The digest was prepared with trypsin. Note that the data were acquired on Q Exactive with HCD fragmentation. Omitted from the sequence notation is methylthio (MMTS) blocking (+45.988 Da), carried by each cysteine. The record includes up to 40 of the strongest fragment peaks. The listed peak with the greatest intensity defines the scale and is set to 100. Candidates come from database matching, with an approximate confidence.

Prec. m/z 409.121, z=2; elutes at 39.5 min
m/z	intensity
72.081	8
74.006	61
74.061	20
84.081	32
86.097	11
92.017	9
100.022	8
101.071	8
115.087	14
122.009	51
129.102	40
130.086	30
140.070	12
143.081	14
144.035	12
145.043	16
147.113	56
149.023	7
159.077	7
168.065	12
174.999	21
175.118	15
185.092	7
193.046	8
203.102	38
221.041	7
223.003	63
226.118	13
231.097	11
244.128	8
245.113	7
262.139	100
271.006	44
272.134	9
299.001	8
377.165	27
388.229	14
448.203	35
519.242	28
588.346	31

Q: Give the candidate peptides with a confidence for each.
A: CCAADDK
ID confidence: 99%

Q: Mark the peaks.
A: immonium K-NH3 (84.081) | internal AA-CO (115.087) | a1 (122.009) | y1-H2O (129.102) | y1-NH3 (130.086) | internal AA (143.081) | y1 (147.113) | internal CA-CO (193.046) | internal CA (221.041) | y2-H2O (244.128) | y2-NH3 (245.113) | y2 (262.139) | a2 (271.006) | b2 (299.001) | y3 (377.165) | y4 (448.203) | y5 (519.242)

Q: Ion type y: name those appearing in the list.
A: y1, y2, y3, y4 and y5.

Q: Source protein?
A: Albumin (ALB, P02769, Bos taurus), residues 581 to 587.